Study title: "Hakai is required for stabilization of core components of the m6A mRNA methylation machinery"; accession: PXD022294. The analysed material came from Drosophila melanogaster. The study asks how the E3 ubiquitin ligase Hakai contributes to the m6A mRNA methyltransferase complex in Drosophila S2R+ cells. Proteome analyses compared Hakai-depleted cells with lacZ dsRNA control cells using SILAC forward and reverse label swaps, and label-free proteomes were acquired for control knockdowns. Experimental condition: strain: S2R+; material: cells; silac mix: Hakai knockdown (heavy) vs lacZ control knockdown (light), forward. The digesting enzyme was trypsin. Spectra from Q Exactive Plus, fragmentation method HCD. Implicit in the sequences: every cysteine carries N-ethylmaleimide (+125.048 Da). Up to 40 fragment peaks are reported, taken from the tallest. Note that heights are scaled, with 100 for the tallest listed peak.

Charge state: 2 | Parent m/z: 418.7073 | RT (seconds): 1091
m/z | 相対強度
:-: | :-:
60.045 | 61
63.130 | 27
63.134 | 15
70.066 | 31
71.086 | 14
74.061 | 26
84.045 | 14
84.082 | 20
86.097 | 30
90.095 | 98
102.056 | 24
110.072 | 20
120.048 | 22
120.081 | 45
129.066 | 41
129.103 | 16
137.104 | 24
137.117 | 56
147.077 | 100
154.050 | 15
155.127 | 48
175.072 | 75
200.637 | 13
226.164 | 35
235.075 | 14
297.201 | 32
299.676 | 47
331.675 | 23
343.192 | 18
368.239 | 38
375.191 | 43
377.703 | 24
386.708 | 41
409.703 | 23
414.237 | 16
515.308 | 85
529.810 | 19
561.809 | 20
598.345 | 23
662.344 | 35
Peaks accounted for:
  155.127 y1 +K(+8)
  226.164 y2 +A
  297.201 y3 +A
  368.239 y4 +A
  515.308 y5 +F
  662.344 y6 +M(ox)
  331.675 y6++
  375.191 y7++ +S
  175.072 b2 +SS
  137.117 y1-H2O
  598.345 y6-CH4SO
  299.676 y6-CH4SO++
  343.192 y7-CH4SO++
  60.045 a1
  147.077 a2
  386.708 precursor-CH4SO++
  409.703 precursor-H2O++
  235.075 int(SM(ox))
  120.081 Imm-F
Proposed sequence: SSM(ox)FAAAK(+8)
Conf.: 99%
Chemical formula: C29[13C]6H57N7[15N]2O12S
Protein: LD02979p (RanBP3, Q9VCI7)
Position in protein: 111-118
Protein's organism: Drosophila melanogaster
Precursor neutral mass: 835.400 Da
Order not shown by the fragments: none